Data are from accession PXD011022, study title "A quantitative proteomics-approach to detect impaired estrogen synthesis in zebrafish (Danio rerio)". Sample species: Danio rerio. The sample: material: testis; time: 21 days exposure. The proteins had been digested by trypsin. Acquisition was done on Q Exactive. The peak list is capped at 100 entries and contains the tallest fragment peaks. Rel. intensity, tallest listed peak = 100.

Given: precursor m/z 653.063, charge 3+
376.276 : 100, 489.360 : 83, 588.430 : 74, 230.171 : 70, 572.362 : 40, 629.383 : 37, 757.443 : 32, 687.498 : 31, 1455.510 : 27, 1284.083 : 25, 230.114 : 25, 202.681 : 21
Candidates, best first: {"[TMT6plex]-LTGAGQQGVTQVVLK[TMT6plex]": 0.99}
Modified residues: a TMT 6/10/11-plex tag on the N-terminus and a TMT 6/10/11-plex tag on K15 | Monoisotopic mass: 1956.1774 Da | Share of listed intensity explained: 87% | Bond coverage: 7 of 14 | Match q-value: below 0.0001 | From protein: Host cell factor 1 (hcfc1b, A0A8M9PQY4)
Ions assigned: 376.276 y_1, 489.360 y_2, 588.430 y_3, 230.171 cleaved tag, 572.362 b_4, 629.383 b_5, 757.443 b_6, 687.498 y_4, 230.114 TQ internal